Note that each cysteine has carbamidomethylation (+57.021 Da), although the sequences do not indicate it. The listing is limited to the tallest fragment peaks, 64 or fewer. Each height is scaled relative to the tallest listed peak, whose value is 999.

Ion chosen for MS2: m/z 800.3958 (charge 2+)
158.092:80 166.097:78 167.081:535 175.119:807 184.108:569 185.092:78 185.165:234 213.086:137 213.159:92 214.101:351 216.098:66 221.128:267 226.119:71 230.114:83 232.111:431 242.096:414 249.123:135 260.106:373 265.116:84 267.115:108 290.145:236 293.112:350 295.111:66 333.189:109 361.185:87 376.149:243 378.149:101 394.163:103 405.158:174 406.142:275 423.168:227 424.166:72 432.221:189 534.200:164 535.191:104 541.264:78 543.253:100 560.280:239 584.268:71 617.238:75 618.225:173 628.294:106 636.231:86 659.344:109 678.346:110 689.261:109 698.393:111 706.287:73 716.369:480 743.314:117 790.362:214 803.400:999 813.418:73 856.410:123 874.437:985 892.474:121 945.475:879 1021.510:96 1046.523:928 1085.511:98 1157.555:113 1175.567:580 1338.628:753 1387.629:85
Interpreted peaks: 678.35 is y7; 892.47 is y9 +TL; 1021.51 is y10 +E; 249.12 is b2 +TF; 221.13 is a2
Possible sequences:
1. TFTTQETLTNASSAK, possible, 60%
2. another sequence or form, possible, 40%
Precursor neutral mass: 1598.777 Da

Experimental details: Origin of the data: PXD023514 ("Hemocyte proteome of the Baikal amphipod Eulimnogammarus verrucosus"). Recorded for this sample: organism: Eulimnogammarus verrucosus; material: hemocytes. Digest: trypsin. Note that the instrument was Q Exactive.